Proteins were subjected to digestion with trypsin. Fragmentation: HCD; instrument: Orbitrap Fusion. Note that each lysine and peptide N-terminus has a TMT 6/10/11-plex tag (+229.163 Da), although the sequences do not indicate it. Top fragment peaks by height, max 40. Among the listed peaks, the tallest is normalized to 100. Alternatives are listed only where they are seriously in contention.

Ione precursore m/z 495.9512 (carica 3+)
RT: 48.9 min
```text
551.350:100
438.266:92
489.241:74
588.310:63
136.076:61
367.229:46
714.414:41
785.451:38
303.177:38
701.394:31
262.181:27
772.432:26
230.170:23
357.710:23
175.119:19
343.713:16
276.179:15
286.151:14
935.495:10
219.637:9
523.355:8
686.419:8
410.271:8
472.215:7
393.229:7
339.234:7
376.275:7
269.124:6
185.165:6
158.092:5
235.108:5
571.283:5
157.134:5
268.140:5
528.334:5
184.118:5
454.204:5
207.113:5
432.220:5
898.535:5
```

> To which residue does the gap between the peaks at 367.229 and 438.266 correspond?
Taking the difference yields 71.037, in agreement with alanine (A), residue mass 71.037.

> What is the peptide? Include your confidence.
HALYALVGEQR 99%

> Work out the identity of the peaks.
b3 (551.350), b2 (438.266), y4 (489.241), y5 (588.310), immonium Y (136.076), b1 (367.229), b4 (714.414), b5 (785.451), y2 (303.177), y6 (701.394), y7 (772.432), intact tag (230.170), b4(2+) (357.710), y1 (175.119), b3(2+) (276.179), y2-NH3 (286.151), y8 (935.495), b2(2+) (219.637), a3 (523.355), a4 (686.419), a2 (410.271), y4-NH3 (472.215), b5(2+) (393.229), a1 (339.234), y1-NH3 (158.092), internal YA (235.108), y5-NH3 (571.283), b1(2+) (184.118), internal YA-CO (207.113), y3 (432.220), b6 (898.535)

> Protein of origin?
Annexin B11 (AnxB11, Q9VXG4), residues 499 to 509.